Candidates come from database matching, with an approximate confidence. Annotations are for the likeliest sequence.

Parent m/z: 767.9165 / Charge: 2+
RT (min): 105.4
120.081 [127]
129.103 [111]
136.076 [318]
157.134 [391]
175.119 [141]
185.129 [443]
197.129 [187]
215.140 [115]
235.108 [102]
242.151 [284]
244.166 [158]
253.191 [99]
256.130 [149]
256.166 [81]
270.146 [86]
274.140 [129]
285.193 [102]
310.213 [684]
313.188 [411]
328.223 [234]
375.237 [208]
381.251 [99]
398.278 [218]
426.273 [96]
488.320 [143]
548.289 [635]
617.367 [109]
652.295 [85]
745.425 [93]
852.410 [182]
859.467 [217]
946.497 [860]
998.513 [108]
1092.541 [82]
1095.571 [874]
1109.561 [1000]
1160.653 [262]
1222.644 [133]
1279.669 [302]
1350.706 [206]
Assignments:
- y1 +R, 175.119
- y3 +SL, 375.237
- y4 +L, 488.320
- y5 +E, 617.367
- y6 +Q, 745.425
- y7 +N, 859.467
- y8 +S, 946.497
- y9 +Y, 1109.561
- y10 +L, 1222.644
- y11 +G, 1279.669
- y12 +A, 1350.706
- b2 +AL, 185.129
- b3 +A, 256.166
- b4 +G, 313.188
- b5 +L, 426.273
- y9-NH3, 1092.541
- a2, 157.134
- a4, 285.193
- a5, 398.278
- LAG internal, 242.151
- Y immonium, 136.076
Candidates, best first:
  ALAGLYSNQELSLR - 0.99
Modifications: none | Monoisotopic mass: 1533.8151 Da | Precursor mass error: +2.2 ppm | Backbone bonds with an ion: 11 of 13 | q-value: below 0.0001

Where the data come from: Sample species: Mus musculus. The proteins underwent trypsin digestion. Instrument: Q Exactive Plus, HCD.